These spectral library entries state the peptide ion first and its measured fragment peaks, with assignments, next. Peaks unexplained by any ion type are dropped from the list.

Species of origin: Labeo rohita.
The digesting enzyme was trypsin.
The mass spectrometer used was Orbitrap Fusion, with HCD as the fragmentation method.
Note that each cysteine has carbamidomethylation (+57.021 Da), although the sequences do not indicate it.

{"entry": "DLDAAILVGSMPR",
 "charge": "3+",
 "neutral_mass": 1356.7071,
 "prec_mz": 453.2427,
 "msms": [[104.052, 4.4, "imm(M)"], [175.118, 6.5, "y1"], [187.069, 14.3, "int DA"], [201.122, 42.7, "a2"], [229.116, 9.4, "b2"], [255.143, 28.9, "y2-NH3"], [258.108, 20.1, "int DAA"], [272.170, 17.5, "y2"], [344.141, 12.1, "b3"], [371.187, 9.1, "int LDAA"], [486.217, 38.4, "b5"], [547.262, 100.0, "y5"], [599.298, 11.8, "b6"], [646.330, 36.6, "y6"], [759.404, 14.2, "y7"]]}
Match confidence: near certain, 99%

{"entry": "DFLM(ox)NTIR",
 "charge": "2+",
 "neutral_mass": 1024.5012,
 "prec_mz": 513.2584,
 "msms": [[120.080, 58.9, "imm(F)"], [175.118, 35.5, "y1"], [235.106, 100.0, "a2"], [263.101, 37.2, "b2"], [288.200, 8.8, "y2"], [382.208, 8.5, "y6^2+"], [503.289, 45.0, "y4"], [586.327, 36.3, "y5-CH4SO"], [650.325, 47.5, "y5"], [699.407, 34.7, "y6-CH4SO"], [763.407, 40.4, "y6"]]}
Match confidence: near certain, 99%

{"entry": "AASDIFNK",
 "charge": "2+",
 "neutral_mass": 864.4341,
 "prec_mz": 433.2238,
 "msms": [[115.085, 100.0, "a2"], [120.080, 42.6, "imm(F)"], [129.101, 74.0, "y1-H2O"], [130.085, 27.1, "y1-NH3"], [143.080, 58.7, "b2"], [147.111, 50.2, "y1"], [212.101, 11.7, "b3-H2O"], [230.112, 27.6, "b3"], [244.127, 13.0, "y2-NH3"], [261.154, 58.5, "y2"], [316.148, 29.8, "int SDI"], [408.221, 49.9, "y3"], [424.704, 17.1, "prec-NH3^2+"], [521.304, 30.8, "y4"], [636.330, 16.7, "y5"], [723.361, 58.3, "y6"], [794.394, 24.7, "y7"]]}
Match confidence: near certain, 99%